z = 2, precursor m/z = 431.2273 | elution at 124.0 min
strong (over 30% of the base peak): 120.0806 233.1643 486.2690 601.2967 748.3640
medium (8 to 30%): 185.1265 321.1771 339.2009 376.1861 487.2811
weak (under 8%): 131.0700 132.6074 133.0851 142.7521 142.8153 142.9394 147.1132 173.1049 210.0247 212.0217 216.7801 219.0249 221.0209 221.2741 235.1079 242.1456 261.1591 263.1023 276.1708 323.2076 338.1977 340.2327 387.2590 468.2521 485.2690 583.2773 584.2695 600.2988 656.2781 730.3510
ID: LFDFPGR(+10) - very strong, 99%
Elemental formula: C35[13C]6H58N6[15N]4O10
Monoisotopic mass: 860.4420 Da
Precursor mass error: -2.3 ppm
Share of listed intensity explained: 77%
Protein: Protein RCC2 (RCC2, Q9P258)
Location: 378-384
Residues whose order the peaks leave open: none
Assigned peaks: imm. F 120.0806, y1 185.1265, a2 233.1643, int. FD-28 235.1079, y2 242.1456, b2 261.1591, int. FD 263.1023, y3 339.2009, b3 376.1861, y4 486.2690, y5-17 584.2695, y5 601.2967, y6-18 730.3510, y6 748.3640

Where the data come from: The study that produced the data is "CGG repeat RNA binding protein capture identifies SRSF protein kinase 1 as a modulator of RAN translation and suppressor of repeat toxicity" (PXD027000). The sample derives from Homo sapiens. Sample details: strain: HEK293T; material: cells; extract: FLAG pull-down of PP7-tagged RNA. Protein cleavage by trypsin. Spectra were recorded on Orbitrap Fusion using HCD fragmentation.